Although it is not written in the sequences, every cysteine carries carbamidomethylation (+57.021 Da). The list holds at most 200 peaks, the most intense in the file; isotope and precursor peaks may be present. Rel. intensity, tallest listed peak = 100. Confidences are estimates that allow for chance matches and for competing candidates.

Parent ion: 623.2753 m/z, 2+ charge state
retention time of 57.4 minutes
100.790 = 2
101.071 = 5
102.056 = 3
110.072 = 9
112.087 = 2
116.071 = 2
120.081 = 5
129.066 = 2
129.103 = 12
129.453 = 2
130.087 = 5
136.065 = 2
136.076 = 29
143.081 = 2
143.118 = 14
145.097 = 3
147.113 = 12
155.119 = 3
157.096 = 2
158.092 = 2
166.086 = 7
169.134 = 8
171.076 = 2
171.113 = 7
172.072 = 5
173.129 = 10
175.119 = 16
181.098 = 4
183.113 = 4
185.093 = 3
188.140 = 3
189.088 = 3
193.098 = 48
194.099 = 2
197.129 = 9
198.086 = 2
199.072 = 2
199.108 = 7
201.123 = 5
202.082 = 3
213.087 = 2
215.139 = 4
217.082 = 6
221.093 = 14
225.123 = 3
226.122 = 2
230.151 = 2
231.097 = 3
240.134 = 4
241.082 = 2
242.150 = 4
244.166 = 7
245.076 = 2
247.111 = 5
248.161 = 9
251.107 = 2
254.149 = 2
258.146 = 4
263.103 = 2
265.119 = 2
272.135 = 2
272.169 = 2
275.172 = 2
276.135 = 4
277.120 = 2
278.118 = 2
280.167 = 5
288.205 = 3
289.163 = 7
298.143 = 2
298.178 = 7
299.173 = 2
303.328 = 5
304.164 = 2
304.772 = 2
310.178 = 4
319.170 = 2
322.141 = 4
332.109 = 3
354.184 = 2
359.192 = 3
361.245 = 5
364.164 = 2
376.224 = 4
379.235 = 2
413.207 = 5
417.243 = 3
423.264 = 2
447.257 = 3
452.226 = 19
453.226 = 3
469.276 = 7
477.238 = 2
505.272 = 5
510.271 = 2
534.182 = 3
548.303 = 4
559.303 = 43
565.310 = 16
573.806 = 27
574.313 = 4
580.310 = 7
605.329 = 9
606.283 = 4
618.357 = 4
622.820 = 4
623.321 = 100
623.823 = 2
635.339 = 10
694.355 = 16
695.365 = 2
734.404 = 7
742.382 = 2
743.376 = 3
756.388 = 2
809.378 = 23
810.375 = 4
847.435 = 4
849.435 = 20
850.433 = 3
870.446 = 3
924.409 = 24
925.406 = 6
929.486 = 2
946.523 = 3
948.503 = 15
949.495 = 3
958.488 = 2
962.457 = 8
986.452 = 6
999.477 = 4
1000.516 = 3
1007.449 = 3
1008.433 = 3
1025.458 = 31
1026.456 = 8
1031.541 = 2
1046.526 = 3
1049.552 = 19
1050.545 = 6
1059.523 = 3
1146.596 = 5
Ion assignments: y1 +R at 175.119 | y2 +N at 289.163 | y3 +Y at 452.226 | y4 +I at 565.310 | y5 +E at 694.355 | y6 +D at 809.378 | y7 +D at 924.409 | y8 +T at 1025.458 | b2 +GY at 221.093 | b3 +T at 322.141 | y1-NH3 at 158.092 | y2-NH3 at 272.135 | y8-H2O at 1007.449 | y8-NH3 at 1008.433 | b5-H2O at 534.182 | a2 at 193.098 | internal-TDD at 332.109 | immonium E at 102.056 | immonium R-NH3 at 112.087 | immonium Y at 136.076 | a2 iso1 at 194.099 | y3 iso1 at 453.226 | y5 iso1 at 695.365 | y6 iso1 at 810.375 | y7 iso1 at 925.406 | y8 iso1 at 1026.456
First choice: GYTDDEIYNR [99%]
Precursor error: +4.1 ppm
Intensity explained: 30%
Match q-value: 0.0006
Precursor neutral mass: 1244.536 Da
Order not fixed by the main ion series: G1-Y2

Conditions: The proteins were cleaved with trypsin. Fragmentation technique: HCD.